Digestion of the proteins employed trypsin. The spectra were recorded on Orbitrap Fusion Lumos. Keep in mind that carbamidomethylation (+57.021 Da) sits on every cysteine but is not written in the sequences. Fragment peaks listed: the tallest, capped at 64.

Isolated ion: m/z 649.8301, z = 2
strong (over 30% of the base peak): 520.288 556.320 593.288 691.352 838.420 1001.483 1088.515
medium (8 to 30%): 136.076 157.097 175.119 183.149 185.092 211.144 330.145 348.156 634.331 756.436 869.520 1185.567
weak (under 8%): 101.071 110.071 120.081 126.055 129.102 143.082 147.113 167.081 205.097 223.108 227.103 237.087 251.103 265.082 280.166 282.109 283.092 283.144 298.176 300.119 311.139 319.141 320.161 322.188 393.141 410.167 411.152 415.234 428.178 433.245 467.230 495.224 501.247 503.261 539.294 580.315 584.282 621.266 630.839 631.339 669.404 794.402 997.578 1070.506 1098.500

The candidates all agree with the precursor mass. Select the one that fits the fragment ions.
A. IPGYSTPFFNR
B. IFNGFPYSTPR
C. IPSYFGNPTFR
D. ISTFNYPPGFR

The peptide is IPSYFGNPTFR (C).

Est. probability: 99%
Ion assignments: 120.081 imm(F) | 136.076 imm(Y) | 157.097 internal-PS-CO | 167.081 internal-PS-H2O | 175.119 y1 | 183.149 a2 | 185.092 internal-PS | 205.097 internal-FG | 211.144 b2 | 223.108 internal-SY-CO | 251.103 internal-SY | 280.166 b3-H2O | 283.144 internal-YF-CO | 298.176 b3 | 311.139 internal-YF | 319.141 internal-FGN | 322.188 y2 | 330.145 internal-PSY-H2O | 348.156 internal-PSY | 495.224 internal-PSYF | 501.247 y8++ | 503.261 y4-NH3 | 520.288 y4 | 584.282 y10-H2O++ | 593.288 y10++ | 634.331 y5 | 691.352 y6 | 838.420 y7 | 1001.483 y8 | 1070.506 y9-H2O | 1088.515 y9 | 1185.567 y10